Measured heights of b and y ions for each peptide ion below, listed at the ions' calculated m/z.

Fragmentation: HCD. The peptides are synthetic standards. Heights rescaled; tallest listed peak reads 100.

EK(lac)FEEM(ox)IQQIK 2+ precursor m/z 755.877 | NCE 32
* 147.113 | 100 = y1
* 260.197 | 54 = y2
* 315.203 | 17 = y5++
* 330.166 | 77 = b2
* 388.255 | 23 = y3
* 453.242 | 42 = y7++
* 477.234 | 30 = b3
* 516.314 | 71 = y4
* 562.252 | 2 = b8++
* 606.277 | 7 = b4
* 626.282 | 16 = b9++
* 629.398 | 13 = y5
* 735.320 | 13 = b5
* 776.433 | 9 = y6
* 905.476 | 28 = y7
* 1034.519 | 47 = y8
* 1123.498 | 6 = b8
* 1181.587 | 38 = y9

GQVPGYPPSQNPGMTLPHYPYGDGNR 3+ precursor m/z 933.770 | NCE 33
* 175.119 | 25 = y1
* 186.087 | 59 = b2
* 285.156 | 6 = b3
* 346.183 | 27 = y3
* 461.210 | 11 = y4
* 539.739 | 6 = y9++
* 588.265 | 20 = y10++
* 602.293 | 14 = b6
* 778.348 | 65 = y7
* 837.888 | 9 = y15++
* 894.910 | 6 = y16++
* 941.411 | 24 = y8
* 1002.455 | 8 = y18++
* 1050.981 | 16 = y19++
* 1078.470 | 7 = y9
* 1099.508 | 100 = y20++
* 1175.523 | 49 = y10
* 1258.077 | 17 = y23++
* 1288.607 | 9 = y11
* 1674.769 | 18 = y15

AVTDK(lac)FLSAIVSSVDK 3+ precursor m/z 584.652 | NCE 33
* 147.113 | 13 = y1
* 171.113 | 24 = b2
* 262.140 | 38 = y2
* 272.160 | 14 = b3
* 361.208 | 13 = y3
* 387.187 | 5 = b4
* 448.240 | 22 = y4
* 535.272 | 86 = y5
* 587.304 | 18 = b5
* 634.341 | 100 = y6
* 734.372 | 26 = b6
* 747.425 | 45 = y7
* 818.462 | 23 = y8
* 847.456 | 8 = b7
* 905.494 | 46 = y9
* 934.488 | 5 = b8
* 1005.525 | 4 = b9
* 1018.578 | 13 = y10
* 1165.646 | 7 = y11

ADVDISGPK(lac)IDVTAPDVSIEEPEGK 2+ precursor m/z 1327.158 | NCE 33
* 187.071 | 12 = b2
* 204.134 | 30 = y2
* 286.140 | 10 = b3
* 333.177 | 5 = y3
* 401.167 | 45 = b4
* 430.230 | 100 = y4
* 559.272 | 16 = y5
* 688.315 | 26 = y6
* 801.399 | 12 = y7
* 888.431 | 30 = y8
* 987.499 | 10 = y9
* 1199.579 | 66 = y11
* 1270.616 | 18 = y12
* 1371.664 | 20 = y13
* 1470.732 | 8 = y14
* 1585.759 | 21 = y15
* 1698.843 | 5 = y16

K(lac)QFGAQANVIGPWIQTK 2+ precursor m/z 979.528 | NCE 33
* 147.113 | 5 = y1
* 248.160 | 13 = y2
* 329.182 | 68 = b2
* 376.219 | 25 = y3
* 459.227 | 3 = b8++
* 476.250 | 28 = b3
* 489.303 | 19 = y4
* 533.272 | 5 = b4
* 604.309 | 12 = b5
* 675.382 | 3 = y5
* 732.367 | 5 = b6
* 772.435 | 40 = y6
* 803.405 | 5 = b7
* 829.457 | 100 = y7
* 917.448 | 4 = b8
* 942.541 | 46 = y8
* 1016.516 | 8 = b9
* 1041.609 | 15 = y9
* 1155.652 | 22 = y10
* 1226.689 | 32 = y11
* 1354.748 | 12 = y12
* 1425.785 | 7 = y13
* 1482.806 | 18 = y14
* 1629.875 | 22 = y15

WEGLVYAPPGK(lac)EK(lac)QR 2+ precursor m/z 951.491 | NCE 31
* 175.119 | 6 = y1
* 303.178 | 3 = y2
* 316.129 | 21 = b2
* 373.151 | 45 = b3
* 486.235 | 16 = b4
* 493.767 | 4 = y7++
* 503.294 | 5 = y3
* 542.293 | 23 = y8++
* 577.812 | 1 = y9++
* 585.303 | 6 = b5
* 632.336 | 4 = y4
* 659.344 | 1 = y10++
* 748.366 | 3 = b6
* 765.420 | 1 = y12++
* 819.404 | 5 = b7
* 864.436 | 1 = b14++
* 889.474 | 7 = y6
* 986.527 | 10 = y7
* 1013.509 | 1 = b9
* 1083.579 | 100 = y8
* 1154.616 | 21 = y9
* 1317.680 | 30 = y10
* 1399.689 | 1 = b12
* 1416.748 | 7 = y11
* 1586.854 | 1 = y13
* 1727.864 | 1 = b14

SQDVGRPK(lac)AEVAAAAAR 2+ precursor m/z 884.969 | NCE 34
* 175.119 | 26 = y1
* 216.098 | 6 = b2
* 317.193 | 3 = y3
* 331.125 | 15 = b3
* 388.230 | 3 = y4
* 430.193 | 3 = b4
* 459.267 | 2 = y5
* 530.305 | 3 = y6
* 563.814 | 10 = y11++
* 570.786 | 7 = b10++
* 620.320 | 4 = b11++
* 629.373 | 8 = y7
* 643.316 | 15 = b6
* 655.839 | 6 = b12++
* 670.376 | 3 = y13++
* 691.357 | 3 = b13++
* 719.910 | 100 = y14++
* 726.876 | 2 = b14++
* 758.416 | 3 = y8
* 762.394 | 2 = b15++
* 777.423 | 5 = y15++
* 829.453 | 7 = y9
* 1029.569 | 3 = y10
* 1126.621 | 50 = y11
* 1140.564 | 11 = b10
* 1239.633 | 4 = b11
* 1310.670 | 4 = b12
* 1381.707 | 4 = b13
* 1452.744 | 7 = b14
* 1523.781 | 3 = b15
* 1594.818 | 12 = b16

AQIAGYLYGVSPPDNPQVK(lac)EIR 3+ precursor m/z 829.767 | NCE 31
* 175.119 | 13 = y1
* 200.103 | 32 = b2
* 288.203 | 11 = y2
* 313.187 | 12 = b3
* 384.224 | 3 = b4
* 417.246 | 3 = y3
* 441.246 | 2 = b5
* 471.274 | 10 = y7++
* 528.296 | 2 = y8++
* 604.309 | 6 = b6
* 617.362 | 10 = y4
* 634.336 | 8 = y10++
* 682.862 | 100 = y11++
* 716.430 | 10 = y5
* 717.393 | 11 = b7
* 726.378 | 8 = y12++
* 804.423 | 3 = y14++
* 844.489 | 5 = y6
* 880.456 | 5 = b8
* 937.478 | 1 = b9
* 941.541 | 27 = y7
* 1036.546 | 2 = b10
* 1055.584 | 11 = y8
* 1157.092 | 1 = b21++
* 1170.611 | 5 = y9
* 1267.664 | 16 = y10
* 1317.684 | 2 = b13
* 1364.717 | 18 = y11
* 1451.749 | 5 = y12
* 1546.754 | 1 = b15
* 1607.839 | 2 = y14
* 1770.902 | 1 = y15

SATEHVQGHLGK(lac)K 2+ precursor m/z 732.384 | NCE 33
* 404.250 | 100 = y3
* 526.226 | 75 = b5
* 625.294 | 74 = b6
* 711.415 | 51 = y6
* 839.473 | 79 = y7
* 938.542 | 66 = y8
* 1075.601 | 66 = y9
* 1117.538 | 44 = b11

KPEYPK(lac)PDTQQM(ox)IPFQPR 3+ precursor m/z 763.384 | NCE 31
* 175.119 | 22 = y1
* 226.155 | 6 = b2
* 272.172 | 30 = y2
* 322.679 | 15 = y5++
* 355.198 | 2 = b3
* 408.219 | 72 = b6++
* 456.745 | 2 = b7++
* 518.261 | 17 = b4
* 547.299 | 7 = y4
* 564.782 | 4 = b9++
* 615.314 | 5 = b5
* 628.812 | 1 = b10++
* 644.352 | 100 = y5
* 692.841 | 14 = b11++
* 757.436 | 17 = y6
* 766.359 | 6 = b12++
* 815.430 | 24 = b6
* 837.419 | 3 = y13++
* 885.946 | 1 = y14++
* 904.471 | 7 = y7
* 967.477 | 2 = y15++
* 1027.510 | 6 = b8
* 1032.530 | 7 = y8
* 1057.517 | 4 = b17++
* 1128.557 | 3 = b9
* 1160.588 | 1 = y9
* 1256.616 | 8 = b10
* 1384.674 | 1 = b11
* 1531.710 | 3 = b12

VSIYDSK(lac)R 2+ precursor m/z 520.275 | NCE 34
* 175.119 | 16 = y1
* 187.108 | 17 = b2
* 300.192 | 1 = b3
* 370.682 | 3 = y5++
* 375.235 | 3 = y2
* 427.224 | 2 = y6++
* 462.267 | 31 = y3
* 577.294 | 43 = y4
* 740.357 | 100 = y5
* 853.441 | 37 = y6
* 940.473 | 46 = y7